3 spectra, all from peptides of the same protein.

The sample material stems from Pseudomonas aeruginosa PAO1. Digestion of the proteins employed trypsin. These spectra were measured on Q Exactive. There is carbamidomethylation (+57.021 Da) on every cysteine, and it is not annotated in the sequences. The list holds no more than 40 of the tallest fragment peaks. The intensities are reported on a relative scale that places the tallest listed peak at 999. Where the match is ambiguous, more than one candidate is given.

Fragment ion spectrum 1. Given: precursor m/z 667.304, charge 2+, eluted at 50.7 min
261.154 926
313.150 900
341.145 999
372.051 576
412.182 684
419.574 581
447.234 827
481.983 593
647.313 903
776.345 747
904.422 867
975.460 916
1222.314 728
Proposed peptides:
- ETGAAQEAEWNK [very high, 99%]
Identified fragments: y2 (261.154), y3 (447.234), y5 (647.313), y6 (776.345), y7 (904.422), y8 (975.460), b4-H2O (341.145), b5-H2O (412.182)

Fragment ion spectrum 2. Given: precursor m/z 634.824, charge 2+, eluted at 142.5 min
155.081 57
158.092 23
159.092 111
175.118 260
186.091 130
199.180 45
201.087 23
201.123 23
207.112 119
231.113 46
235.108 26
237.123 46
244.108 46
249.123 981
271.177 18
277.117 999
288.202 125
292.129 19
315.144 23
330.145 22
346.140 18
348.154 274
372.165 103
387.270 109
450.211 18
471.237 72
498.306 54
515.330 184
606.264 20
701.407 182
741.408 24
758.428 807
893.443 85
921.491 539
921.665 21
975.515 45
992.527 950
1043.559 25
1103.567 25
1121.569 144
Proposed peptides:
- FEAYGWQVIR [very high, 99%]
Identified fragments: y1 (175.118), y2 (288.202), y3 (387.270), y4 (515.330), y5 (701.407), y6 (758.428), y7 (921.491), y8 (992.527), y9 (1121.569), b2 (277.117), b3 (348.154), y1-NH3 (158.092), y2-NH3 (271.177), y4-NH3 (498.306), y6-NH3 (741.408), y9-H2O (1103.567), b3-H2O (330.145), a2 (249.123), internal EA (201.087), internal AY-CO (207.112), internal AY (235.108), internal GW (244.108), internal AYG (292.129), internal WQ (315.144), internal GWQ (372.165), internal GWQV (471.237), immonium W (159.092)

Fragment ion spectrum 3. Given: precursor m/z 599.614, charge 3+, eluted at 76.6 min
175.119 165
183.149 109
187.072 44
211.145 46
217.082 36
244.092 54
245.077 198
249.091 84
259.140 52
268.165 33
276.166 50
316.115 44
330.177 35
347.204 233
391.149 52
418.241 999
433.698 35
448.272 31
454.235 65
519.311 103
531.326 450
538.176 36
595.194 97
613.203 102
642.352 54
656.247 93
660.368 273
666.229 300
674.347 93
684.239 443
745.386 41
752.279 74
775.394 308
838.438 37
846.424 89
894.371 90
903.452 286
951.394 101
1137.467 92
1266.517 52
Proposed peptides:
- EECHGAPLGADEIAATR [very high, 99%]
Identified fragments: y1 (175.119), y2 (276.166), y3 (347.204), y4 (418.241), y5 (531.326), y6 (660.368), y7 (775.394), y8 (846.424), y9 (903.452), b5 (613.203), b6 (684.239), b7++ (391.149), b8 (894.371), b9 (951.394), b11 (1137.467), b12 (1266.517), y2-NH3 (259.140), y3-NH3 (330.177), y6-H2O (642.352), b4-H2O (538.176), b5-H2O (595.194), b6-H2O (666.229), a6 (656.247), internal PL-CO (183.149), internal AD (187.072), internal PL (211.145), internal DE-CO (217.082), internal GAD (244.092), internal DE (245.077), internal PLG (268.165), internal ADE (316.115)

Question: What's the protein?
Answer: Transketolase (tktA, Q9I5Y8).

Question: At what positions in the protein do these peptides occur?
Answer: FEAYGWQVIR (205-214), EECHGAPLGADEIAATR (257-273), ETGAAQEAEWNK (297-308).

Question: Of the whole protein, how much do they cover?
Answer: Together they cover 39 out of 665 residues (6%).